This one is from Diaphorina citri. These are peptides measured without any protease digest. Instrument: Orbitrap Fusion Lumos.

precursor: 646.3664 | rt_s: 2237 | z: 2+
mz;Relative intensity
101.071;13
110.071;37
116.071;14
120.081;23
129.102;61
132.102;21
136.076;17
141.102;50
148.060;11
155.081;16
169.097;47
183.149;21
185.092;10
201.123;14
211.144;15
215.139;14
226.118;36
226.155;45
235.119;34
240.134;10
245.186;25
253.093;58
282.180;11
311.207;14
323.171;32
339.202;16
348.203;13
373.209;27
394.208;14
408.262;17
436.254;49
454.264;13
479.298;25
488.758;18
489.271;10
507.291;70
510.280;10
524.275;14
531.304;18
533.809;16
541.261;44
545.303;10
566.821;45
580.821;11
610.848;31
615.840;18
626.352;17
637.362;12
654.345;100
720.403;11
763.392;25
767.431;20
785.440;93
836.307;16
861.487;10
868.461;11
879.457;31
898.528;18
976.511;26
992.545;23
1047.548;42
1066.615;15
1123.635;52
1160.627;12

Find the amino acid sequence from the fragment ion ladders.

Since the precursor at m/z 646.3664 has charge 2+, its neutral mass is 1290.718 Da.

Here is the y series, read from the C-terminus and starting from water plus a proton (19.018):
y1 132.102: +113.084 = L/I
y2 245.186: +113.084 = L/I
y ion 785.440: +540.254 = unidentified residues
y ion 898.528: +113.088 = L/I
y ion 1066.615: +168.087 = possibly A + P (order not shown)
y ion 1123.635: +57.020 = G
Step from the last y ion to MH+: 168.09 = possibly A + P (order not shown)

The b ladder begins at 1.007 (a proton) and is read from the N-terminus:
b2 169.097: +168.090 = possibly A + P (order not shown)
b3 226.118: +57.021 = G
b4 323.171: +97.053 = P
b5 394.208: +71.037 = A
b6 507.291: +113.083 = L/I
b ion 861.487: +354.196 = unidentified residues
b ion 976.511: +115.024 = D
b ion 1047.548: +71.037 = A
b ion 1160.627: +113.079 = L/I
The whole peptide (MH+ - H2O) lies 113.09 above the last b ion, matching L/I

Putting the steps together: {168.090}GPAL{354.196}DALL. This is not a full sequence. Read L as L or I.

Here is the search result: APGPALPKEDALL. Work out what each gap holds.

Gap 168.090 -> AP (168.090)
Gap 354.196 -> PKE (354.190)
Whole peptide: calculated 1290.718 Da, measured 1290.718.

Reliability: high
Fragment ions: 654.345 is int(PKEDAL) | 785.440 is y7 | 507.291 is b6 | 1123.635 is y11 | 141.102 is a2 | 436.254 is int(PGPAL) | 169.097 is b2 | 226.155 is int(PK) | 541.261 is int(PKEDA) | 1047.548 is b11 | 226.118 is b3 | 323.171 is b4 | 610.848 is y12^2 | 976.511 is b10 | 245.186 is y2 | 479.298 is a6 | 183.149 is int(LP-CO) | 132.102 is y1 | 767.431 is y7-H2O | 898.528 is y8 | 488.758 is b10^2 | 533.809 is y10^2 | 155.081 is int(PG) | 339.202 is int(GPAL) | 1066.615 is y10 | 211.144 is int(LP) | 394.208 is b5 | 524.275 is b11^2 | 1160.627 is b12 | 637.362 is p-H2O^2 | 282.180 is int(PAL) | 580.821 is b12^2 | 861.487 is b9